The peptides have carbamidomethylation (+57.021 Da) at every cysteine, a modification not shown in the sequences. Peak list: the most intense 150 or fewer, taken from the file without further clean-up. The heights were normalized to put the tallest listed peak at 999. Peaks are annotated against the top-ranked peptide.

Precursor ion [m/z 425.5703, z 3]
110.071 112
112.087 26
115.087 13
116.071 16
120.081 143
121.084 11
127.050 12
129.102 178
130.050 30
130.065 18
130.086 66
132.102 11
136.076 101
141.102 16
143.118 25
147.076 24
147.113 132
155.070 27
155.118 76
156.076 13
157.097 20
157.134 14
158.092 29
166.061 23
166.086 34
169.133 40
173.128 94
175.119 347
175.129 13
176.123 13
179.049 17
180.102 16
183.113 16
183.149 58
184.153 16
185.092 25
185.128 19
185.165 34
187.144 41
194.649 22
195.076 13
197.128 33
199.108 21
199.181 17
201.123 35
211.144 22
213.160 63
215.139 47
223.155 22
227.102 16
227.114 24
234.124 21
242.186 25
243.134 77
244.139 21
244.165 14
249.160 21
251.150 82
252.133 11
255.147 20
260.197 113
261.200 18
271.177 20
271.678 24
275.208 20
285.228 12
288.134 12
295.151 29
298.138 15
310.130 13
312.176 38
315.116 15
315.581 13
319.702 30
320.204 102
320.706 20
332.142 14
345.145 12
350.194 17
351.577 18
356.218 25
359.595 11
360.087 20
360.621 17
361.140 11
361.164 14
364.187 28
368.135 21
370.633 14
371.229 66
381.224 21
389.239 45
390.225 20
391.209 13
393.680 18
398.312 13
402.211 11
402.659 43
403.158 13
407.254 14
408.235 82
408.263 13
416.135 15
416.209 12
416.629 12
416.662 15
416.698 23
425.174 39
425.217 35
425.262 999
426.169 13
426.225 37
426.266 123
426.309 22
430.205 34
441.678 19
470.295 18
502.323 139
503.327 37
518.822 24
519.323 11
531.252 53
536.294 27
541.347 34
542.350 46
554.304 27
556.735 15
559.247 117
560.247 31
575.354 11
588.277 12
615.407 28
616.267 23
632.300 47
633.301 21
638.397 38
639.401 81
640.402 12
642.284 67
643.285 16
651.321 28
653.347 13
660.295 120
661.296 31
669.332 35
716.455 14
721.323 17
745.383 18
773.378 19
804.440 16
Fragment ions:
147.113 y_1 +K
260.197 y_2 +L
389.239 y_3 +E
502.323 y_4 +I
615.407 y_5 +I
716.455 y_6 +T
430.205 b_4
559.247 b_5 +E
660.295 b_6 +T
773.378 b_7 +I
129.102 y_1-H2O
130.086 y_1-NH3
242.186 y_2-H2O
371.229 y_3-H2O
227.114 b_2-NH3
642.284 b_6-H2O
402.211 a_4
531.252 a_5
632.300 a_6
745.383 a_7
356.218 internal IIE
112.087 imm. R-NH3
261.200 y_2 isotope
503.327 y_4 isotope
560.247 b_5 isotope
633.301 a_6 isotope
643.285 b_6-H2O isotope
661.296 b_6 isotope
Matches:
- SREGETIIELK (99%)
Modifications: none
Molecular formula: C54H95N15O20
Precursor error: +1.0 ppm
Bonds covered: 7 of 10
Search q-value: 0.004
Source protein: Leukocyte surface antigen CD47 (CD47, Q9N0K1)
Protein positions: 118-128
Neutral mass: 1273.689 Da
Cleavage: one end was not made by the enzyme

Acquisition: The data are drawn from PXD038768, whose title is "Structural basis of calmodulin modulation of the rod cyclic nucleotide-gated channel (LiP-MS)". Species: Bos taurus. Protease for the digest: trypsin. The fragmentation method was HCD, and the measurements were made on Orbitrap Exploris 480.